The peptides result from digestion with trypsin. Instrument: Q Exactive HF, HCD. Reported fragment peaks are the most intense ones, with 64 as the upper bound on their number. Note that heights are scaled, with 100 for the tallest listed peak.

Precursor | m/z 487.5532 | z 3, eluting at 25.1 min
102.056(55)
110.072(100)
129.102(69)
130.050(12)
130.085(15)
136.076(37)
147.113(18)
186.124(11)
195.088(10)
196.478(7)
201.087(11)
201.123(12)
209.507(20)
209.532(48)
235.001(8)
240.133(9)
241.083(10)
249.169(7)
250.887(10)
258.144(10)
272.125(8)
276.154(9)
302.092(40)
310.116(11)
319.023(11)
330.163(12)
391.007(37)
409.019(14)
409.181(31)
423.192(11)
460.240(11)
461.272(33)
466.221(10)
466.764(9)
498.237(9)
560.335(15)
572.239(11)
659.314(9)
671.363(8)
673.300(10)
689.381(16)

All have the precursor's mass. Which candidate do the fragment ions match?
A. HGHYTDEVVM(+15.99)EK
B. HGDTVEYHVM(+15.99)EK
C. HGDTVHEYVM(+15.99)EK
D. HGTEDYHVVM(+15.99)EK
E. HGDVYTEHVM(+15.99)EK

Choose E, HGDVYTEHVM(+15.99)EK. Matched ions (b and y): 4 for A, 7 for B, 5 for C, 4 for D and 10 for E.

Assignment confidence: 0.99
Peak annotations: imm(E) at 102.056 | imm(H) at 110.072 | y1-H2O at 129.102 | y1-NH3 at 130.085 | imm(Y) at 136.076 | y1 at 147.113 | b2 at 195.088 | y2-H2O at 258.144 | GDV internal at 272.125 | y2 at 276.154 | b3 at 310.116 | y5²⁺ at 330.163 | b4 at 409.181 | y3 at 423.192 | prec-CH4SO³⁺ at 466.221 | b5 at 572.239 | y5 at 659.314 | b6 at 673.300